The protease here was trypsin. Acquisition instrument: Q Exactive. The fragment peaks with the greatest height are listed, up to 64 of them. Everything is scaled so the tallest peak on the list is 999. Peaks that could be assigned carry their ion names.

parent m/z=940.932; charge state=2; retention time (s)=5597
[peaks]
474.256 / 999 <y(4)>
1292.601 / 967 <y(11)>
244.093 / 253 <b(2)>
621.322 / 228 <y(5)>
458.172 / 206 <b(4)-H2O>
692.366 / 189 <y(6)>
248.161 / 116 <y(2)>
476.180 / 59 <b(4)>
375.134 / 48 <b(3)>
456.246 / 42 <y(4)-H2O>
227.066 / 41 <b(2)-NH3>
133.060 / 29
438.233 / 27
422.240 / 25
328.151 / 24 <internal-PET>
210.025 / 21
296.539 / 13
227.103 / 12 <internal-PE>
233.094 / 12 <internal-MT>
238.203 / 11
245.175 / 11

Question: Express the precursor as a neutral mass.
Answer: (m/z − 1.00728) × 2 = 1879.849 Da.

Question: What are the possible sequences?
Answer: DQMTIEDLNEAFPETK
Est. probability: 0.99

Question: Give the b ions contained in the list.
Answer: b2, b3 and b4.

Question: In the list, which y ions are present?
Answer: y2, y4, y5, y6 and y11.

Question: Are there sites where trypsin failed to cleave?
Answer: The peptide contains none.